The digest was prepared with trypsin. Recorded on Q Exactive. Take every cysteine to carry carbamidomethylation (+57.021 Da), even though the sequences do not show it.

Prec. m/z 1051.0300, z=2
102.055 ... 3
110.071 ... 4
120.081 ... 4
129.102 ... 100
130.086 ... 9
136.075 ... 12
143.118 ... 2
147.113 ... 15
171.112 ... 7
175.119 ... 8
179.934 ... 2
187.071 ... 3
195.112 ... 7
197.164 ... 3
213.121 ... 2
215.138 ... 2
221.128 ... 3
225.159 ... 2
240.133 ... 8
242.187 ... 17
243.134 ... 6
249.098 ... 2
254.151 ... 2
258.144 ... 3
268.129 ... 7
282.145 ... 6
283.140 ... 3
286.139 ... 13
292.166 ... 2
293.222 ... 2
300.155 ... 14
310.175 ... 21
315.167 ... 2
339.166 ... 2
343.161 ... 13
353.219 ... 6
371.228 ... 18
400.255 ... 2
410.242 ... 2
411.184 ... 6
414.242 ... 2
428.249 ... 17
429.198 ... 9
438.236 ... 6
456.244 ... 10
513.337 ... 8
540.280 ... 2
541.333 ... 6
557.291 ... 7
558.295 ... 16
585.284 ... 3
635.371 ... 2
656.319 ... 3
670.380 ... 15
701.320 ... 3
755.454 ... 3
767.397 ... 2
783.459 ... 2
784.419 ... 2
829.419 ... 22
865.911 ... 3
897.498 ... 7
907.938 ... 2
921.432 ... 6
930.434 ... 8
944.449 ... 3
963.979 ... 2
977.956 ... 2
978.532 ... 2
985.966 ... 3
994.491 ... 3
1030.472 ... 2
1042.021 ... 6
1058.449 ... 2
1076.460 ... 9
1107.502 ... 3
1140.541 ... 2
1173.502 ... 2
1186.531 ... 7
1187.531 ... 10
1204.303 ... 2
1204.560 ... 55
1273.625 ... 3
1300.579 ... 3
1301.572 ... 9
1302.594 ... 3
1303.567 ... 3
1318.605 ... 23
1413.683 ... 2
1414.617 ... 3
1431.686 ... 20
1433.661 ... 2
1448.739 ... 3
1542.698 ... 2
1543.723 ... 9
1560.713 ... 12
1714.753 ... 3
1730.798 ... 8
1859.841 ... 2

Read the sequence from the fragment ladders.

For the precursor at m/z 1051.0300 in charge state 2+, the neutral mass is 2100.045 Da.

y series from the C-terminal end, starting value H2O + H+ (19.018):
y1 147.113: +128.095 = K
y2 310.175: +163.062 = Y
y4 558.295: +248.120 = tentatively F + T, order unknown
y6 829.419: +271.124 = tentatively D + R, order unknown
y7 944.449: +115.030 = D
y8 1107.502: +163.053 = Y
y9 1204.560: +97.058 = P
y10 1318.605: +114.045 = N
y11 1431.686: +113.081 = L/I
y12 1560.713: +129.027 = E
From the last y ion to the whole peptide (MH+): 540.34 = an open gap

Reading the b ions from the N-terminus, with a proton (1.007) as the start:
b2 242.187: +241.180 = tentatively K + L/I, order unknown
b3 371.228: +129.041 = E
b4 428.249: +57.021 = G
b5 541.333: +113.084 = L/I
b6 670.380: +129.047 = E
b7 783.459: +113.079 = L/I
b8 897.498: +114.039 = N

Result: [241.180]EGLELNPYD[271.124][248.120]YK, incomplete where a mass is shown. I and L are not distinguished.

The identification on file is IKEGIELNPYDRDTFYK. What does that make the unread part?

241.180: IK, 241.179 by calculation
271.124: RD, 271.128 by calculation
248.120: TF, 248.116 by calculation
Whole peptide: calculated 2100.053 Da, measured 2100.045.

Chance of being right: 0.99
Ion assignments: 102.055 is immonium E, 120.081 is immonium F, 129.102 is y1-H2O, 130.086 is y1-NH3, 136.075 is immonium Y, 143.118 is int GI-CO, 147.113 is y1, 171.112 is int GI, 187.071 is int EG, 215.138 is int IE-CO, 225.159 is b2-NH3, 240.133 is int KE-H2O, 242.187 is b2, 243.134 is int IE, 258.144 is int KE, 282.145 is int EGI-H2O, 292.166 is y2-H2O, 300.155 is int EGI, 310.175 is y2, 315.167 is int KEG, 353.219 is b3-H2O, 371.228 is b3, 400.255 is a4, 410.242 is b4-H2O, 428.249 is b4, 429.198 is int EGIE, 513.337 is a5, 540.280 is y4-H2O, 541.333 is b5, 558.295 is y4, 670.380 is b6, 783.459 is b7, 829.419 is y6, 865.911 is y14++, 897.498 is b8, 921.432 is y15-H2O++, 930.434 is y15++, 944.449 is y7, 985.966 is y16-NH3++, 994.491 is y16++, 1042.021 is prec-H2O++, 1107.502 is y8, 1186.531 is y9-H2O, 1187.531 is y9-NH3, 1204.560 is y9, 1300.579 is y10-H2O, 1301.572 is y10-NH3, 1318.605 is y10, 1413.683 is y11-H2O, 1431.686 is y11, 1542.698 is y12-H2O, 1543.723 is y12-NH3, 1560.713 is y12